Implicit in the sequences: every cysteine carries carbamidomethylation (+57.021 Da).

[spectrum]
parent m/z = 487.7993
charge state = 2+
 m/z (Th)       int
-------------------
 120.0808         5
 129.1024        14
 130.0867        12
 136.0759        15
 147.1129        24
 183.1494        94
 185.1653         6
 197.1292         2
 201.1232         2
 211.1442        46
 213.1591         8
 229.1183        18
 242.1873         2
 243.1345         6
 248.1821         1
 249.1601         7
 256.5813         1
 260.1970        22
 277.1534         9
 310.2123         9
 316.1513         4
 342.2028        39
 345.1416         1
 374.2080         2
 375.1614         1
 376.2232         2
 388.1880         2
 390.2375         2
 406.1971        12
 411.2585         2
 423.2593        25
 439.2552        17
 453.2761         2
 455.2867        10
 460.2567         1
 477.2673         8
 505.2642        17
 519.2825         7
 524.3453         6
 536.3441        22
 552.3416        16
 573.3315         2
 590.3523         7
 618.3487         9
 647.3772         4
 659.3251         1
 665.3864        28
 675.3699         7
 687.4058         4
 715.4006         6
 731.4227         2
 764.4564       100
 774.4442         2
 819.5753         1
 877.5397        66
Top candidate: PLVELYLK (confidence 99%)
Error: -0.8 ppm
Share of listed intensity explained: 92%
Bond coverage: 7 of 7
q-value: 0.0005
Measured neutral mass: 973.584 Da
Cleavage: one end was not made by the enzyme
Order not shown by the fragments: none
Peak identities: {"y6": 764.4564, "a2": 183.1494, "y7": 877.5397, "b2": 211.1442, "int LVE": 342.2028, "y5": 665.3864, "y3": 423.2593, "y1": 147.1129, "y2": 260.1970, "y4": 536.3441, "int VE": 229.1183, "int VELY": 505.2642, "b4": 439.2552, "b5": 552.3416, "imm Y": 136.0759, "y1-H2O": 129.1024, "y1-NH3": 130.0867, "int ELY": 406.1971, "int LVEL": 455.2867, "b3": 310.2123, "int LY": 277.1534, "int LV": 213.1591, "int LY-CO": 249.1601, "int ELYL": 519.2825, "int EL": 243.1345, "b6": 715.4006, "int LV-CO": 185.1653, "a5": 524.3453, "y5-H2O": 647.3772, "a6": 687.4058, "int VE-CO": 201.1232, "a4": 411.2585, "int ELY-H2O": 388.1880, "y2-H2O": 242.1873, "int LYL": 390.2375}

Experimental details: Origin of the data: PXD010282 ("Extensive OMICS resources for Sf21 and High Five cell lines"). Species listed for the study: Spodoptera frugiperda and Trichoplusia ni. Sample conditions: strain: High Five; material: cells; extract: tryptic peptides, high pH reversed-phase prefractionated; method: MaxQuant Andromeda peak list, HCD FTMS. Proteolysis: trypsin. Where isotope peaks gave a fragment's charge, it was converted to its singly charged m/z.